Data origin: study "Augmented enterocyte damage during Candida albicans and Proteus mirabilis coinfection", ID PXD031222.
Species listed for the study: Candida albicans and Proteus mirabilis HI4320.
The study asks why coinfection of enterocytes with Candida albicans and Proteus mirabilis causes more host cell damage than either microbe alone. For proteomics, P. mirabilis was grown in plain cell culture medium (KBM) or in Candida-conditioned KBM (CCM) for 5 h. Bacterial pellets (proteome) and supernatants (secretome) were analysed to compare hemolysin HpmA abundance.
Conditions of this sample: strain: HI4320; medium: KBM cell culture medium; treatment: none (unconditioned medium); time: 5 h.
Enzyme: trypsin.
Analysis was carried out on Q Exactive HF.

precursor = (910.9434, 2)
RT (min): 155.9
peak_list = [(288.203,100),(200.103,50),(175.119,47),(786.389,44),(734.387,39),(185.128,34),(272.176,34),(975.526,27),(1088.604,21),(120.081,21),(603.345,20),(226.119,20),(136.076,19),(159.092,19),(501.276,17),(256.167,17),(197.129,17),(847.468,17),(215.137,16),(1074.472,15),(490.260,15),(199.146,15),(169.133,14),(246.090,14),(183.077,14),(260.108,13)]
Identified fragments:
| m/z | ion |
|---|---|
| 175.119 | y1 +R |
| 288.203 | y2 +L |
| 490.260 | y4 +SD |
| 603.345 | y5 +L |
| 734.387 | y6 +M |
| 847.468 | y7 +L |
| 975.526 | y8 +Q |
| 1088.604 | y9 +L |
| 200.103 | b2 +AQ |
| 183.077 | b2-NH3 |
| 185.128 | internal AL |
Peptide candidates:
#1 AQM[+15.9949]GEEALQLMLSDLR - 99%
Elemental formula: C75H129N21O27S2
Theoretical neutral mass: 1819.8808 Da
Error: -4.7 ppm
Organism: Proteus mirabilis
Neutral mass: 1819.872 Da
Order not shown by the fragments: A1-Q2, M3-A7, S13-D14